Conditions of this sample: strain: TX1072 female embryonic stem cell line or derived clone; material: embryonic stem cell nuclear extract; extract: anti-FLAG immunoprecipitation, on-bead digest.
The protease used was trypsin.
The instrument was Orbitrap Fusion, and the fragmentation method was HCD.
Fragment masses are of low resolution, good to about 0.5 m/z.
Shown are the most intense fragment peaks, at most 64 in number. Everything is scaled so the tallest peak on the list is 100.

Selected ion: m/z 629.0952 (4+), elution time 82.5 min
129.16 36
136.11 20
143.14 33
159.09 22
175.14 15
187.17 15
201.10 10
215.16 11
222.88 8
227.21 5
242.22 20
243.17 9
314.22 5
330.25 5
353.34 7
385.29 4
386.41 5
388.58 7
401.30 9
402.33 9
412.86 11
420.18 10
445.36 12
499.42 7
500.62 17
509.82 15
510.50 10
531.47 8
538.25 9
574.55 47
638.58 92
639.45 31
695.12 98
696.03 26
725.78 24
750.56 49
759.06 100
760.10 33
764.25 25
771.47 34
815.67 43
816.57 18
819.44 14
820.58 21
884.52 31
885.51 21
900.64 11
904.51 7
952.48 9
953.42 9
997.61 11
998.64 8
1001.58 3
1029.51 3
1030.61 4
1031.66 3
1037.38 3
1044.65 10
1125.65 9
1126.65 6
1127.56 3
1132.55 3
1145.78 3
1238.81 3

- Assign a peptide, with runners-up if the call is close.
  * LKSLEAEILQLQEELASSERAR (0.99)

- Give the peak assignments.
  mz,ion
175.14,y1
242.22,b2
353.34,y6(2+)
385.29,y3-NH3
386.41,b7(2+)
445.36,y8(2+)
499.42,b9(2+)
509.82,y9(2+)
531.47,y4
574.55,y10(2+)
638.58,y11(2+)
695.12,y12(2+)
759.06,y13(2+)
771.47,b7
815.67,y14(2+)
884.52,b8
885.51,b8+i
997.61,b9
998.64,b9+i
1001.58,y9-NH3
1125.65,b10
1126.65,b10+i
1238.81,b11